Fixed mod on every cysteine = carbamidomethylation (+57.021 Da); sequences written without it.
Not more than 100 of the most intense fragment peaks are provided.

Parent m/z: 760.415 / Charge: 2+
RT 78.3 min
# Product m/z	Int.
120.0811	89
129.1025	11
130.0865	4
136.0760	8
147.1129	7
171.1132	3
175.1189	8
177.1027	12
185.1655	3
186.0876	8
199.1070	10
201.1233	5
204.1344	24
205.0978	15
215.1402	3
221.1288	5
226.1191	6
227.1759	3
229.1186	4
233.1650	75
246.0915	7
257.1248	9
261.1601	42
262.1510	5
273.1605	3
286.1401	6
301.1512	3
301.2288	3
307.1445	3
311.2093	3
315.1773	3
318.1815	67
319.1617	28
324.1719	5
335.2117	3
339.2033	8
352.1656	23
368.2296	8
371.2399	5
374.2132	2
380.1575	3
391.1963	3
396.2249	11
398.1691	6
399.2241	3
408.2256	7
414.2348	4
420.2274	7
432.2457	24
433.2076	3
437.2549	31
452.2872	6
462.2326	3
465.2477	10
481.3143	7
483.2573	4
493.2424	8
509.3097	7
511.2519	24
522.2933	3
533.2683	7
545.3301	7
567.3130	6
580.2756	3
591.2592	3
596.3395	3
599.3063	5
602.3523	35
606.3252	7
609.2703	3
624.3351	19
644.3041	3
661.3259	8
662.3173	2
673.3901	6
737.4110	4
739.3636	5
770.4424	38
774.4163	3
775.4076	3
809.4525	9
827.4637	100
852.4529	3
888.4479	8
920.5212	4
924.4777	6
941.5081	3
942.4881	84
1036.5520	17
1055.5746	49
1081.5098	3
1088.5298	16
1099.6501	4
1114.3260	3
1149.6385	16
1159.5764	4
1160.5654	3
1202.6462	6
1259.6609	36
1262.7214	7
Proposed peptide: LFGFLN(+0.98)GPAGLIDGK
Chance of being right: 99%
Modified residues: deamidation on N6 | Chemical formula: C72H110N16O20 | Monoisotopic mass: 1518.8082 Da | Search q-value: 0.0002 | Protein: Pyrophosphate--fructose 6-phosphate 1-phosphotransferase (pfp, A0A0B7GS32) | Observed mass: 1518.815 Da
Assignments: 120.0811 -> imm F; 129.1025 -> y1-H2O; 130.0865 -> y1-NH3; 147.1129 -> y1; 171.1132 -> int. GL; 177.1027 -> int. FG-CO; 201.1233 -> int. LN(+0.98)-CO; 204.1344 -> y2; 205.0978 -> int. FG; 226.1191 -> int. GPA; 227.1759 -> int. LI; 229.1186 -> int. LN(+0.98); 233.1650 -> a2; 261.1601 -> b2; 286.1401 -> int. LN(+0.98)G; 301.1512 -> y3-H2O; 318.1815 -> b3; 319.1617 -> y3; 339.2033 -> int. PAGL; 352.1656 -> int. FGF; 399.2241 -> int. GLID; 414.2348 -> y9++; 432.2457 -> y4; 433.2076 -> int. GFLN(+0.98); 437.2549 -> a4; 452.2872 -> int. PAGLI; 465.2477 -> b4; 545.3301 -> y5; 567.3130 -> int. PAGLID; 602.3523 -> y6; 673.3901 -> y7; 770.4424 -> y8; 809.4525 -> y9-H2O; 827.4637 -> y9; 924.4777 -> y10-H2O; 942.4881 -> y10; 1055.5746 -> y11; 1202.6462 -> y12; 1259.6609 -> y13

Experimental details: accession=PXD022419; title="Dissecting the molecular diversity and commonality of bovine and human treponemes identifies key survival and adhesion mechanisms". The protease used was trypsin. Recorded on Q Exactive.